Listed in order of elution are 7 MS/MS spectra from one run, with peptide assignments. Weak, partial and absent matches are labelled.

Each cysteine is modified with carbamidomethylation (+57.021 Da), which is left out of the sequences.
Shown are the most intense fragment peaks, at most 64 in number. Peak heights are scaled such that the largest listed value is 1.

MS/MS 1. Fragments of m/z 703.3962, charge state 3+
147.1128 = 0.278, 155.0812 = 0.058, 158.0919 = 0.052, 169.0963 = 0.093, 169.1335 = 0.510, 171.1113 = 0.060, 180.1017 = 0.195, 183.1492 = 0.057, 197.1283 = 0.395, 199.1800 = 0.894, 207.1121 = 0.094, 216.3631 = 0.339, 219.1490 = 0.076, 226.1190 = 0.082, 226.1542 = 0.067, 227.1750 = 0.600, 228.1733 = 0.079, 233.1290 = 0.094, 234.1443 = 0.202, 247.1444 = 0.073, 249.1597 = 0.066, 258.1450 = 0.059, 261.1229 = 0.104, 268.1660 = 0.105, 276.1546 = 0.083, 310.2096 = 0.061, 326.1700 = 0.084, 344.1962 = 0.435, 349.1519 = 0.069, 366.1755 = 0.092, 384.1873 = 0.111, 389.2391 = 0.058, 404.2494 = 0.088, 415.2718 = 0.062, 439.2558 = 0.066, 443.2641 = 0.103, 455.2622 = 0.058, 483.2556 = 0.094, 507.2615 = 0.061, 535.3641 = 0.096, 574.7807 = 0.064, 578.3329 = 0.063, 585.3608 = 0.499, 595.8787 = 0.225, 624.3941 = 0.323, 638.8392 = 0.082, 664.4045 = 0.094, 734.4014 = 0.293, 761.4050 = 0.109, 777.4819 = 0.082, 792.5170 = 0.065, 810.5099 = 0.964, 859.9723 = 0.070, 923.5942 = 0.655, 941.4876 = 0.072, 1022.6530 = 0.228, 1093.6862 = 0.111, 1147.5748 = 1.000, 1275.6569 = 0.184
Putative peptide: LIYPVFVKPANMGSSVGISK with an M+1 precursor 90%
Intensity explained: 36%
Precursor neutral mass: 2107.167 Da (M+1 peak)
Identified fragments:
y1	147.1128
y2	234.1443
y4	404.2494
y8	734.4014
y12	1147.5748
y15 2+	761.4050
b2	227.1750
a2	199.1800
internal GIS	258.1450
internal PVF	344.1962
internal PVFV	443.2641
internal YPVF	507.2615

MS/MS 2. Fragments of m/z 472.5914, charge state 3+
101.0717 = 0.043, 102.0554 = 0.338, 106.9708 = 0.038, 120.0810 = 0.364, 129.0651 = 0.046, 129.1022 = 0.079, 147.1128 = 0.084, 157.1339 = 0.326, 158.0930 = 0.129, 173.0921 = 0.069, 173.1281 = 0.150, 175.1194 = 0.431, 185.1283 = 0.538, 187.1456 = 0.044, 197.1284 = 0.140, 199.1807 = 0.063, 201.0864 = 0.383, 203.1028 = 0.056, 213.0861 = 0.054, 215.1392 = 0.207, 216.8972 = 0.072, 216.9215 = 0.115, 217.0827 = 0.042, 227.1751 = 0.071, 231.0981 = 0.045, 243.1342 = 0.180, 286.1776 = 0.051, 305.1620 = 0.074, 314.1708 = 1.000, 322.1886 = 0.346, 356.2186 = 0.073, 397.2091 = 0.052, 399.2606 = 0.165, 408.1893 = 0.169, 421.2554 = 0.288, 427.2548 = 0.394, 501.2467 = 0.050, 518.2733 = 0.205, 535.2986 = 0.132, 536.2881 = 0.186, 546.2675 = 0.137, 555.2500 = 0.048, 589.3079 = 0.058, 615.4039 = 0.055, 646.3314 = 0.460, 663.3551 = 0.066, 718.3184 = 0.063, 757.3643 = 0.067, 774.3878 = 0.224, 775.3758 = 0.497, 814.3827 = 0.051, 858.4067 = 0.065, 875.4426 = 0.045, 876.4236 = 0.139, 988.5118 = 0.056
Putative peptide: no peptide assigned
Precursor neutral mass: 1414.752 Da

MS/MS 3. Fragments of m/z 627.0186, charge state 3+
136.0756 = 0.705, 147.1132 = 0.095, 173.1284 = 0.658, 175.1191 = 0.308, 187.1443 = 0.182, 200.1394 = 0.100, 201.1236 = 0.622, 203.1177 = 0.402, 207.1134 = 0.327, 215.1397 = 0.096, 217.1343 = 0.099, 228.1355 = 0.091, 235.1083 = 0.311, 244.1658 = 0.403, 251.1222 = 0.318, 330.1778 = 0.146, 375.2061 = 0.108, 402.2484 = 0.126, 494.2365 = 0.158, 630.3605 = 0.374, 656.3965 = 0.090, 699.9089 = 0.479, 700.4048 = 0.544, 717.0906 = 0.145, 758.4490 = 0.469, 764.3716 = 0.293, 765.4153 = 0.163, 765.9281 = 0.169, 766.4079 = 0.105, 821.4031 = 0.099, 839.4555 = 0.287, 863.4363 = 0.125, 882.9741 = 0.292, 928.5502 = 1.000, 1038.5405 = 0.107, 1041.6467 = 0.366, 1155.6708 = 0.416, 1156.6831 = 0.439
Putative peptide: no peptide assigned
Precursor neutral mass: 1878.034 Da

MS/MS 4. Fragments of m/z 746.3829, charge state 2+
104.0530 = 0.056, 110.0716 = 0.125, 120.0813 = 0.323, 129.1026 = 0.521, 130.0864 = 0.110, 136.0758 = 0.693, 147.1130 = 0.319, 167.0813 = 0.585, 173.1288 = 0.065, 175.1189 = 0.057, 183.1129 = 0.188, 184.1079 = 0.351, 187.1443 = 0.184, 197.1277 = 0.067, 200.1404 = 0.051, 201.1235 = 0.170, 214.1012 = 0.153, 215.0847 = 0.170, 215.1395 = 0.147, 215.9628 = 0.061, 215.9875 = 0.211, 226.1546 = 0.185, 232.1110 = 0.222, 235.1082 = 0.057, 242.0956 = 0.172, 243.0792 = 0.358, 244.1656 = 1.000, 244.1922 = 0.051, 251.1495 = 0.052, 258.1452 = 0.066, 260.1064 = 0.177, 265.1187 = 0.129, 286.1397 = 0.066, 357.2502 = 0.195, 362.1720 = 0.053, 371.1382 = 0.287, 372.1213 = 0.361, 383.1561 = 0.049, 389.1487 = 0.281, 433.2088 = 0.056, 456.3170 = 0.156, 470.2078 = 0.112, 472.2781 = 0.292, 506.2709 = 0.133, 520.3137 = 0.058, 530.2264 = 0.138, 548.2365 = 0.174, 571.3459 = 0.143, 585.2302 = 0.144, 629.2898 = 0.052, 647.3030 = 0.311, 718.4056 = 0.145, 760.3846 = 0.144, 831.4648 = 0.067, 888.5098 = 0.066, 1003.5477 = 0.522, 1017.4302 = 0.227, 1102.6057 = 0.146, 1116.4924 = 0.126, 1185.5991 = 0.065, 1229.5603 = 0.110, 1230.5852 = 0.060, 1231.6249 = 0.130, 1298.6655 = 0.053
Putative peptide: no reliable match
Precursor neutral mass: 1490.751 Da

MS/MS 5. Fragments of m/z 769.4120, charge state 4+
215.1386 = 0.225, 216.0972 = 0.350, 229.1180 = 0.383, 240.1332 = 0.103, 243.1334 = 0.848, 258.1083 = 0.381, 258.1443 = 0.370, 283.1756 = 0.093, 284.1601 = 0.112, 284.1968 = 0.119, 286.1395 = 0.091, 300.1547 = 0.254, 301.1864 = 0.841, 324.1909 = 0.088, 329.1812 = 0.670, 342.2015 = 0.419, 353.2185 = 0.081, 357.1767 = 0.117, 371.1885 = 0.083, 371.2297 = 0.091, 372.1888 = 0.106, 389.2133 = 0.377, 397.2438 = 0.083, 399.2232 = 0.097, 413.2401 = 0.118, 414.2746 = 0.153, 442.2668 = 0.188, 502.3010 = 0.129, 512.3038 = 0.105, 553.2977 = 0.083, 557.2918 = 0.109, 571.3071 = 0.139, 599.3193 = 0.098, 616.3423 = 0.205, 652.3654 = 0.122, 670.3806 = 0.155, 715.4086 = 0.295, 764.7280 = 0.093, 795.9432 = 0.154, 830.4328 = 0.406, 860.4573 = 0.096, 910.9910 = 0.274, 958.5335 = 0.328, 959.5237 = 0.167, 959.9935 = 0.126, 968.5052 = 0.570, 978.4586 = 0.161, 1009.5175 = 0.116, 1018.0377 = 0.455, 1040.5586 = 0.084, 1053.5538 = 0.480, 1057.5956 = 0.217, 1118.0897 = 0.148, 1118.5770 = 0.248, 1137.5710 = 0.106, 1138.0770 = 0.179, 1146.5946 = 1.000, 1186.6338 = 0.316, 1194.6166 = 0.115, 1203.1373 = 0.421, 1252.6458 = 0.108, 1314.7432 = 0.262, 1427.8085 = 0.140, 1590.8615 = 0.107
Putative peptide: no confident match
Precursor neutral mass: 3073.619 Da

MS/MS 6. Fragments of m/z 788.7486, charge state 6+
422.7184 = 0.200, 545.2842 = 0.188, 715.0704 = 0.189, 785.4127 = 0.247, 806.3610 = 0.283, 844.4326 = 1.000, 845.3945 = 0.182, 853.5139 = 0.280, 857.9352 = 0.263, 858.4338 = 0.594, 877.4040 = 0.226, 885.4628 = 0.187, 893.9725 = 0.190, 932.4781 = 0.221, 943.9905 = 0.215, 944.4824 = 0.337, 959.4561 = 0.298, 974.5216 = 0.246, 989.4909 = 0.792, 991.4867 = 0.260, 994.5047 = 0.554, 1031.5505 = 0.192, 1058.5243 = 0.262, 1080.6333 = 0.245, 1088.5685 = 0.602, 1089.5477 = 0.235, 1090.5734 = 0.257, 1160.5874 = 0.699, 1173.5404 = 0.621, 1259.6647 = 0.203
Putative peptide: not identified
Precursor neutral mass: 4726.448 Da

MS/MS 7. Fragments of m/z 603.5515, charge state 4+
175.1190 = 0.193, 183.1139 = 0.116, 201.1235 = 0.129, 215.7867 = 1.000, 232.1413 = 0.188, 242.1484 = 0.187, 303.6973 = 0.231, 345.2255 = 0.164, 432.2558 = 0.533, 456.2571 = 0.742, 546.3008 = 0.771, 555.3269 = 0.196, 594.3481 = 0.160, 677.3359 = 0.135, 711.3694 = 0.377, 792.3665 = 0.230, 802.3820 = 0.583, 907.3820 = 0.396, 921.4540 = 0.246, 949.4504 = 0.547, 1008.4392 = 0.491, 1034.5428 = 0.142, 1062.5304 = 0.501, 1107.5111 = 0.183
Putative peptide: not identified
Precursor neutral mass: 2410.177 Da

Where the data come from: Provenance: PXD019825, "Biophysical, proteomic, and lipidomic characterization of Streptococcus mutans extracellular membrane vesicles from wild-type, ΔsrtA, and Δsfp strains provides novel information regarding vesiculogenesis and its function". Biological source: Streptococcus mutans serotype C. Bligh and Dyer protein extraction, trypsin/Lys-C digestion, nanoLC on C18 with a 260 min gradient, Q Exactive HF Orbitrap, label-free, data-dependent acquisition. Experimental condition: material: cytoplasmic membrane; medium: Terleckyj defined medium; genotype: srtA deletion. The peptides come from proteins digested with trypsin. Source instrument: Q Exactive HF.